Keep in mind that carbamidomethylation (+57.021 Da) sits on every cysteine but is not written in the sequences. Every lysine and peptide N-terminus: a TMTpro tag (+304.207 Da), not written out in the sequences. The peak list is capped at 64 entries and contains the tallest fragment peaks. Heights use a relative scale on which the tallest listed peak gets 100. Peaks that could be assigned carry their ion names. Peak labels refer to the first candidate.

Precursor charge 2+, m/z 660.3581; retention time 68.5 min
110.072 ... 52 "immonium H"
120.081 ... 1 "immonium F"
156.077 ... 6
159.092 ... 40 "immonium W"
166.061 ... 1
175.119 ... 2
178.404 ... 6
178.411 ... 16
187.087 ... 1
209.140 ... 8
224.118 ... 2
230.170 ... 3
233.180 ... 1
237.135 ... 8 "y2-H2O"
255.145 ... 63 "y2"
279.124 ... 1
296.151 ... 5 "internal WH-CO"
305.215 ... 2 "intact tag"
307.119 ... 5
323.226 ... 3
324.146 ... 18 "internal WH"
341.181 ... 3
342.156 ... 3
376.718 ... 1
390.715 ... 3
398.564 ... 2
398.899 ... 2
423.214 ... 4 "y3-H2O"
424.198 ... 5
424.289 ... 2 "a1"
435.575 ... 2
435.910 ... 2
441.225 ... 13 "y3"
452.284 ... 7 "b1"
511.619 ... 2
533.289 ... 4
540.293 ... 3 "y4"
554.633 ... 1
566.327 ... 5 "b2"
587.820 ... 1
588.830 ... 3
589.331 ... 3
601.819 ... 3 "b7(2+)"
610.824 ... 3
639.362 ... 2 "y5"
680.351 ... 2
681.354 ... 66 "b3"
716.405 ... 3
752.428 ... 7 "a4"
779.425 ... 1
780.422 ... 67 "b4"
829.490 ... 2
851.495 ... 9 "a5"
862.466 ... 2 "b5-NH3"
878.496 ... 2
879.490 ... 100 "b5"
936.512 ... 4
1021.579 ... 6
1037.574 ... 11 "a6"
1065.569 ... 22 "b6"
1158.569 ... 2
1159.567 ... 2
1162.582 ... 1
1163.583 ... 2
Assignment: FNDVVWHV
ID confidence: 99%
PTMs: only the fixed ones | Monoisotopic mass: 1318.6995 Da | Matched intensity: 81% | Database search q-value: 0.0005 | From protein: Protein SEC13 homolog (SEC13, P55735) | Location: 261-268 | Termini: one end was not made by the enzyme | Residues the ladder does not order: none

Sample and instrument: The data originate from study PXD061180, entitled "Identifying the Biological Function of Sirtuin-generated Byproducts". This sample is of Homo sapiens origin. The sample: strain: HCT116; material: cell lysate; extract: soluble fraction after 48-58 °C heat gradient; multiplexed treatments: water control, O-acetyl-ADP-ribose, ADP-ribose, nicotinamide, NAD, AMP (1 mM each). The digesting enzyme was trypsin. Acquired on Orbitrap Fusion Lumos with HCD.